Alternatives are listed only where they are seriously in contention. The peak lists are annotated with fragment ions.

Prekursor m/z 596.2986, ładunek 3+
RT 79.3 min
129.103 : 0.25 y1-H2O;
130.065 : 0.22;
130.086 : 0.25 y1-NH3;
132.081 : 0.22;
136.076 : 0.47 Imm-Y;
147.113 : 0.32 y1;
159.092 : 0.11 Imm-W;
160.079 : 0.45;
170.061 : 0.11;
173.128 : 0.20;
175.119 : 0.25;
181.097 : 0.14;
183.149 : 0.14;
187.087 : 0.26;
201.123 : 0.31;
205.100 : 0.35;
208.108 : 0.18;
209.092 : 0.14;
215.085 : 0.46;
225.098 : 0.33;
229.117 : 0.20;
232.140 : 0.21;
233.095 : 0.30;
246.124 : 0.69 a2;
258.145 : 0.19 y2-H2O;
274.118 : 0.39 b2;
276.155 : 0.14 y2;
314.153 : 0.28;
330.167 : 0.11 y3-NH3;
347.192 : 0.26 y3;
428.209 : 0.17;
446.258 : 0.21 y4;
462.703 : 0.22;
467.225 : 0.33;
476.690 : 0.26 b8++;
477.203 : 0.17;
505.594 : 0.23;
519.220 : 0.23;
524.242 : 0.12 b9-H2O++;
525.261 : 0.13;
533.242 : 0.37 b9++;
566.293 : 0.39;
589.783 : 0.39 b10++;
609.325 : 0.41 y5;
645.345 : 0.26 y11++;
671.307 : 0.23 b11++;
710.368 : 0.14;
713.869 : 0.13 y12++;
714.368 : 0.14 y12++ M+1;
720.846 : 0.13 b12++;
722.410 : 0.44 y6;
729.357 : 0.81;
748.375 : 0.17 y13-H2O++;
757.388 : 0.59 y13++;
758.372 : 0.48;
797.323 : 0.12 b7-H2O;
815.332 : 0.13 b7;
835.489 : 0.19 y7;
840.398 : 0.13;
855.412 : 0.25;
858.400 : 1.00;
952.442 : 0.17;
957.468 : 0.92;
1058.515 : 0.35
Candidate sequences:
- SWSHSETHLLYVAEK	99%
Modified residues: none; Mass error: +3.0 ppm; Intensity explained: 41%; Bond coverage: 11 of 14; Protein: Acylamino-acid-releasing enzyme (APEH, P13798); Order taken from the database: S1-W2, S5-T7

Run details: The sample derives from Homo sapiens. Sample conditions: material: peripheral blood mononuclear cell nuclear extract; treatment: none (nuclear proteome); extract: nuclear extract, FASP digest; method: label-free, SAX fractionation; fraction: SAX pH 5. Fragmentation used: HCD.